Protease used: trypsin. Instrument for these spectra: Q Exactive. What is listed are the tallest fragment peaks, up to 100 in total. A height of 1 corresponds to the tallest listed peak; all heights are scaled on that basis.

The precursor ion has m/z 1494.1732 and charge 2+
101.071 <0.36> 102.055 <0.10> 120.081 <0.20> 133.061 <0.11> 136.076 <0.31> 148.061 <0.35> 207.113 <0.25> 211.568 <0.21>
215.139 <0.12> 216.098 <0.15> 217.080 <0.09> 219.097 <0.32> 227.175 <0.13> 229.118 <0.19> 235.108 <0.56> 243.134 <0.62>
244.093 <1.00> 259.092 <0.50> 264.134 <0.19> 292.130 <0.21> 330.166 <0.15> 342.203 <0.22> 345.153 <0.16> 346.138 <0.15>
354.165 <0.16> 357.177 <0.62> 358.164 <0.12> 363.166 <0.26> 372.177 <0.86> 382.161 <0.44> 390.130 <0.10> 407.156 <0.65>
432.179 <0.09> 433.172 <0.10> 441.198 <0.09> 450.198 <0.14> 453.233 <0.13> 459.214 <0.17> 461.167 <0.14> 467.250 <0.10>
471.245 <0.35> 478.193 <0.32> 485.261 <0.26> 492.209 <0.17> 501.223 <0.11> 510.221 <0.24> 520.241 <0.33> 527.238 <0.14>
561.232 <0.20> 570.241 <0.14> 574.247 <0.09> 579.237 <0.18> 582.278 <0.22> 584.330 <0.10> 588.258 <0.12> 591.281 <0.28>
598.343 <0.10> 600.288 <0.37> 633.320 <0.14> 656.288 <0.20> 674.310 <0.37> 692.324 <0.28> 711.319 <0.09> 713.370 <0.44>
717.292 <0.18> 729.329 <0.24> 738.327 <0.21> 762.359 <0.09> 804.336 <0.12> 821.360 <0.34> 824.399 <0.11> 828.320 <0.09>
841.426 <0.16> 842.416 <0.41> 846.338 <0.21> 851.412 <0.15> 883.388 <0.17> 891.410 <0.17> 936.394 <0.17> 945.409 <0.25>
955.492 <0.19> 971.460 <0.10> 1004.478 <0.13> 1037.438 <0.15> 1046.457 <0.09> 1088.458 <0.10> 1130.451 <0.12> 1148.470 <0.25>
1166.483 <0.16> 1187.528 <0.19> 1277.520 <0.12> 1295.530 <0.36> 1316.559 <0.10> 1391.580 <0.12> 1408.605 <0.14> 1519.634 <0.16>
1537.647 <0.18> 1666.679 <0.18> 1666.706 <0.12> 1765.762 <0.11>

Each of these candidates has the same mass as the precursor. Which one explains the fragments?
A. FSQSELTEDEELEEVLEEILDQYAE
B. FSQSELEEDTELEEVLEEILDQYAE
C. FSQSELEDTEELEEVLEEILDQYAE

C (FSQSELEDTEELEEVLEEILDQYAE). b and y ions matched: 18 for A, 18 for B and 20 for C.

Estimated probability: 99%
Ions assigned: 101.07 [Q immonium], 102.06 [E immonium], 120.08 [F immonium], 136.08 [Y immonium], 148.06 [y1], 207.11 [a2], 219.10 [y2], 235.11 [b2], 330.17 [internal-SEL], 342.20 [internal-EVL], 345.15 [b3-H2O], 346.14 [b3-NH3], 354.17 [internal-ELE-H2O], 357.18 [internal-LDQ], 363.17 [b3], 372.18 [internal-ELE], 382.16 [y3], 407.16 [internal-DQY], 432.18 [b4-H2O], 433.17 [b4-NH3], 450.20 [b4], 471.25 [internal-LEEV], 478.19 [internal-DQYA], 485.26 [internal-LEEI], 492.21 [y4-H2O], 510.22 [y4], 520.24 [internal-LDQY], 561.23 [b5-H2O], 579.24 [b5], 674.31 [b6-H2O], 692.32 [b6], 738.33 [y6], 804.34 [b7-NH3], 821.36 [b7], 851.41 [y7], 936.39 [b8], 1037.44 [b9], 1148.47 [b10-H2O], 1166.48 [b10], 1277.52 [b11-H2O], 1295.53 [b11], 1391.58 [b12-NH3], 1408.61 [b12], 1519.63 [b13-H2O], 1537.65 [b13], 1666.71 [b14], 1765.76 [b15]